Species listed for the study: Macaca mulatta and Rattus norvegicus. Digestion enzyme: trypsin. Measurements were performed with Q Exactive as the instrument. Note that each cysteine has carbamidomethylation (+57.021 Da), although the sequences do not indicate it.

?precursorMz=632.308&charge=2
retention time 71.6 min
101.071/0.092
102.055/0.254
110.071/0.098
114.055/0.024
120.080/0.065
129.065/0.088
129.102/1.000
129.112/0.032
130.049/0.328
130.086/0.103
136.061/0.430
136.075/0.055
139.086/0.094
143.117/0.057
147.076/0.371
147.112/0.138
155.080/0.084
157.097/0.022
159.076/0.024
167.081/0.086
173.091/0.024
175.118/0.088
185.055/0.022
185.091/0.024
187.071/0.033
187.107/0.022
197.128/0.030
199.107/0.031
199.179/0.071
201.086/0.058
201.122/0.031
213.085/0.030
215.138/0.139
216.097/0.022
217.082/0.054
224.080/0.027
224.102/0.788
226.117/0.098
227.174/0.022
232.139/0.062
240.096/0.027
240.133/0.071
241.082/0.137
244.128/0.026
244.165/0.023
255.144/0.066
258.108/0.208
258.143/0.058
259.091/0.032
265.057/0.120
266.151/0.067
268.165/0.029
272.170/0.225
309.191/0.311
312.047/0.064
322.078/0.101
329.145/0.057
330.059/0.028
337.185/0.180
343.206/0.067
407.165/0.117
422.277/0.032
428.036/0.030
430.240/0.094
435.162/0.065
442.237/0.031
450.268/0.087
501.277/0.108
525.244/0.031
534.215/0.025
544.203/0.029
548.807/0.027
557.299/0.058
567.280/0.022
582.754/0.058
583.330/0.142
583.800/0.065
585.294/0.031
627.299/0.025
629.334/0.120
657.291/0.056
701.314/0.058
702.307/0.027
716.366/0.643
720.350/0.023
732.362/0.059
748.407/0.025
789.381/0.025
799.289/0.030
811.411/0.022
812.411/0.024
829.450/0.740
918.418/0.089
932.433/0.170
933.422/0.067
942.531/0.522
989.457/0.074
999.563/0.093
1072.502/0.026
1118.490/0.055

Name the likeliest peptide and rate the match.
S[+79.9663]PGIISQASAPR - firm

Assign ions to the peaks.
101.071 -> Imm-Q, 129.112 -> Imm-R, 167.081 -> b2-H3PO4, 175.118 -> y1, 224.102 -> b3-H3PO4, 255.144 -> y2-NH3, 265.057 -> b2, 268.165 -> PGI internal, 272.170 -> y2, 322.078 -> b3, 337.185 -> b4-H3PO4, 343.206 -> y3, 407.165 -> a4, 430.240 -> y4, 435.162 -> b4, 450.268 -> b5-H3PO4, 501.277 -> y5, 548.807 -> y11++, 629.334 -> y6, 716.366 -> y7, 829.450 -> y8, 942.531 -> y9, 999.563 -> y10

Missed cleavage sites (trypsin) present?
Zero missed sites.